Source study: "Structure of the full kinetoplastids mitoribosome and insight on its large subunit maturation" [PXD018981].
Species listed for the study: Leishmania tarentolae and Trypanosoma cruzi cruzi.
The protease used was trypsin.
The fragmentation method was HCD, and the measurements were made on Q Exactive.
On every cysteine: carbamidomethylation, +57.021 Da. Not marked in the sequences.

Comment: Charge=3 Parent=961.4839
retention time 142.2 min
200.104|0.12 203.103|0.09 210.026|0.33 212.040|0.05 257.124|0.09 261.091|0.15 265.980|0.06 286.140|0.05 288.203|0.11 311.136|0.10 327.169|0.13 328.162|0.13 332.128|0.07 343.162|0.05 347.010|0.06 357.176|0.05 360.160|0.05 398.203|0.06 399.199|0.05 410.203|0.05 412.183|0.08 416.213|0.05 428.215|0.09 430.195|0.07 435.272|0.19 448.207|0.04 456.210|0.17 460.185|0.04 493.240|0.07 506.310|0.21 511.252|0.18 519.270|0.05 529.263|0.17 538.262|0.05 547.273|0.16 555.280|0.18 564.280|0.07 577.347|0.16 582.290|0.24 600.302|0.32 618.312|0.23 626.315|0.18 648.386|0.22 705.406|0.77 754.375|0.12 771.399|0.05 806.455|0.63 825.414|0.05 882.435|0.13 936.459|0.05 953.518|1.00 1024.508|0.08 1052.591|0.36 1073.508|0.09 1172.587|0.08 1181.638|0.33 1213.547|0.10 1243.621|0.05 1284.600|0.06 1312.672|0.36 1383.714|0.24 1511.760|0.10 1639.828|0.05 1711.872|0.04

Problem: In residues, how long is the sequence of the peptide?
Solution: 28 amino acid residues.

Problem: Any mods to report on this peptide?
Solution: The answer is no.

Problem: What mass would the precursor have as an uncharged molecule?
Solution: First m/z − 1.00728, then × 3: 2881.430 Da.

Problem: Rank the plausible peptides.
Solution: TTTGSVAPTQEVAQQAMEVFTGAAAFLR - 99%

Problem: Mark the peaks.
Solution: 200.104 internal-AQ, 203.103 b2, 257.124 internal-QQ, 261.091 internal-ME, 286.140 b3-H2O, 288.203 y2, 327.169 internal-PTQ, 328.162 internal-AQQ, 332.128 internal-AME, 343.162 b4-H2O, 357.176 internal-QEV, 360.160 internal-MEV, 398.203 internal-APTQ, 399.199 internal-AQQA, 428.215 internal-QEVA, 430.195 b5-H2O, 435.272 y3, 448.207 b5, 456.210 internal-PTQE, 460.185 internal-QAME, 506.310 y4, 529.263 b6-H2O, 547.273 b6, 555.280 internal-PTQEV, 577.347 y5, 600.302 b7-H2O, 618.312 b7, 626.315 internal-PTQEVA, 648.386 y6, 705.406 y7, 806.455 y8, 953.518 y9, 1052.591 y10, 1073.508 b11, 1172.587 b12, 1181.638 y11, 1243.621 b13, 1312.672 y12, 1383.714 y13, 1511.760 y14, 1639.828 y15

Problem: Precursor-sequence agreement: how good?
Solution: Computed m/z 961.4833, giving +0.6 ppm error.

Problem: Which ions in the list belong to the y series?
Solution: y2, y3, y4, y5, y6, y7, y8, y9, y10, y11, y12, y13, y14 and y15.

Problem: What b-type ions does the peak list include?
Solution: b2, b5, b6, b7, b11, b12 and b13.